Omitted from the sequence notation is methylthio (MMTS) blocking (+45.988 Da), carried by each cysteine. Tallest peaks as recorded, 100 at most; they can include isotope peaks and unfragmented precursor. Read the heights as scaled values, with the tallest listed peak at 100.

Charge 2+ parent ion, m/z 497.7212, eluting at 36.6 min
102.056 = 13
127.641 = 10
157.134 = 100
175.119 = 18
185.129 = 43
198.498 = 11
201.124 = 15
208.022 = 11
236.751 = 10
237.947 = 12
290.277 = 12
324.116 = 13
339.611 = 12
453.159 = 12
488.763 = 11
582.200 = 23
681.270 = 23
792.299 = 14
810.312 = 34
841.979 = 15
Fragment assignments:
mz,ion
175.119,y1
324.116,y2
453.159,y3
582.200,y4
681.270,y5
810.312,y6
185.129,b2
792.299,y6-H2O
157.134,a2
102.056,Imm-E
Proposed peptide: ALEVEECR, 0.99
Chemical formula: C39H67N11O15S2; Calculated monoisotopic mass: 993.4260 Da; Mass error: +1.9 ppm; Matched intensity: 71%; Cleavages seen: 6 of 7; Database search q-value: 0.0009; Protein match: Basement membrane-specific heparan sulfate proteoglycan core protein (Hspg2, Q05793); Taxon: Mus musculus; Precursor neutral mass: 993.428 Da

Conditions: Source species: Mus musculus. Sample details: strain: C57BL/6; material: pancreas; health: normal; extract: extracellular matrix proteins. The peptides come from proteins digested with trypsin. The instrument was Q Exactive HF-X.